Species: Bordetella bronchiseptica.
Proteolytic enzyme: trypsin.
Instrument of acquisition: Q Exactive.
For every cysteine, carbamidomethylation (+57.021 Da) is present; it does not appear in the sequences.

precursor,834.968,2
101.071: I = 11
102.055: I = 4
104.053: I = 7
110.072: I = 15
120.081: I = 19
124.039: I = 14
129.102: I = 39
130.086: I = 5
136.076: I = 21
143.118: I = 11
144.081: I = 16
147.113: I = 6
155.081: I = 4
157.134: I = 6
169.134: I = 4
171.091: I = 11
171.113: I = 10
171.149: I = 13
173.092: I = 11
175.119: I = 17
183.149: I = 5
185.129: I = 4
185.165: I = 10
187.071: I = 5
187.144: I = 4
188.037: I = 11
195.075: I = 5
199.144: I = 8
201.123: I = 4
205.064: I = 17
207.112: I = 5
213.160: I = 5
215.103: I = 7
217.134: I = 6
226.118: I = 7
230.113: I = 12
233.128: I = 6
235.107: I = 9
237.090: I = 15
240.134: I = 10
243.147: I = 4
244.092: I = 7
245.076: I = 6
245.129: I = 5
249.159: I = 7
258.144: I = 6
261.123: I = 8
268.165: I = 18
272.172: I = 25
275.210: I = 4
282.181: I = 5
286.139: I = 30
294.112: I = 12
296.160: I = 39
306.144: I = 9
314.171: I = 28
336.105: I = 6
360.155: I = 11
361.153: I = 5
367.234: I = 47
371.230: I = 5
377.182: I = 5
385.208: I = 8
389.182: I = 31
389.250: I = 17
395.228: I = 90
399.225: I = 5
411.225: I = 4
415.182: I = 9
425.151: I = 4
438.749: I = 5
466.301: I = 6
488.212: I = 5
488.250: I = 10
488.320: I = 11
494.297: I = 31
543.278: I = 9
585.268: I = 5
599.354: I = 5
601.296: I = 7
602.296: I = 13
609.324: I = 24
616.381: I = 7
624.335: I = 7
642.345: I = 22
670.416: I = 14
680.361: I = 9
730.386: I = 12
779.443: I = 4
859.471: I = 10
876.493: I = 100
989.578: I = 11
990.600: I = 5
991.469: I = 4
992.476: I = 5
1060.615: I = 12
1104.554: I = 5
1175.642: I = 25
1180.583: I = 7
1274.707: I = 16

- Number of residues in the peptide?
  Peptide length = 15 residues.

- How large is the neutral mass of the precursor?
  That works out to 1667.921 Da: (m/z − 1.00728) × 2.

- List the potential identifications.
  {"(-17.03)-QAIVVDAIPYQVNKK": "99%"}

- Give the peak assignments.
  y7 (876.493), b4 (395.228), a4 (367.234), b3 (296.160), y1-H2O (129.102), int. PYQ (389.182), b5 (494.297), int. VVD (314.171), y10 (1175.642), b6 (609.324), Y immonium (136.076), a3 (268.165), y3 (389.250), y11 (1274.707), int. PYQVN (602.296), int. PYQVNK (730.386), y9 (1060.615), Q immonium (101.071), y8 (989.578), y4 (488.320), int. PYQV (488.250), y7-NH3 (859.471), b7 (680.361), int. VVDA (385.208), y5 (616.381), y1 (147.113), a5 (466.301), y7^2 (438.749), y5-NH3 (599.354), y1-NH3 (130.086), int. AIP (282.181), int. VDAI (399.225), y6 (779.443), a2 (155.081), y2 (275.210)
Likely also present: VADEKVPFDQLMGM(+15.99)A (2+), giving b2 (171.113), y2 (237.090), b3 (286.139), y3 (294.112), b4 (415.182), y4 (425.151), b5 (543.278), b6 (642.345)